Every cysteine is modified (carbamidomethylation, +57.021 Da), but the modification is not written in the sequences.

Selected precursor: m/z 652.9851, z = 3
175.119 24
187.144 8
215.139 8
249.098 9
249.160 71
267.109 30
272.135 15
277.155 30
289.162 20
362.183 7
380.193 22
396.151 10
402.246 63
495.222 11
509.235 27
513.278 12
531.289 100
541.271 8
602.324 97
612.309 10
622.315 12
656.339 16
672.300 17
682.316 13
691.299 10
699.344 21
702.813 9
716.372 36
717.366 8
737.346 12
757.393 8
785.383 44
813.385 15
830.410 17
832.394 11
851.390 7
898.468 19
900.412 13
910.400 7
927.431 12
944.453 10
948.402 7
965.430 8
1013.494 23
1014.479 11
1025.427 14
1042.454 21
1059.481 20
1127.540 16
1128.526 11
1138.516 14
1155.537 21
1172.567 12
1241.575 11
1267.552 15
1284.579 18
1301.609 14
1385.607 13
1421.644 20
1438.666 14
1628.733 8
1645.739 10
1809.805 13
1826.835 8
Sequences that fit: {"LYLEHEIDNNNAEINR": 0.99}
Modified residues: none | Calculated monoisotopic mass: 1955.9337 Da | Share of listed intensity explained: 78% | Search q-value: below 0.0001
Assigned peaks:
  175.12 y1
  289.16 y2
  402.25 y3
  531.29 y4
  602.32 y5
  716.37 y6
  830.41 y7
  944.45 y8
  1059.48 y9
  1172.57 y10
  1301.61 y11
  1438.67 y12
  277.16 b2
  656.34 b5
  785.38 b6
  898.47 b7
  1013.49 b8
  1127.54 b9
  1241.58 b10
  272.14 y2-NH3
  513.28 y4-H2O
  699.34 y6-NH3
  813.39 y7-NH3
  927.43 y8-NH3
  1042.45 y9-NH3
  1155.54 y10-NH3
  1284.58 y11-NH3
  1421.64 y12-NH3
  832.39 y14-NH3(2+)
  1826.84 y15-NH3
  249.16 a2
  757.39 a6
  249.10 int(EH-H2O)
  267.11 int(EH)
  362.18 int(LEH-H2O)
  380.19 int(LEH)
  396.15 int(EHE)
  495.22 int(HEID)
  509.24 int(LEHE)

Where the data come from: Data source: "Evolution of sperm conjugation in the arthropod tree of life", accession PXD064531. Recorded for this sample: organism: Cuerna striata; material: spermatostyles (pooled from several males); extract: SDS-PAGE gel slice, in-gel tryptic digest; fraction: gel slice 2. Digested with trypsin. What were the spectra measured on? Orbitrap Fusion Lumos.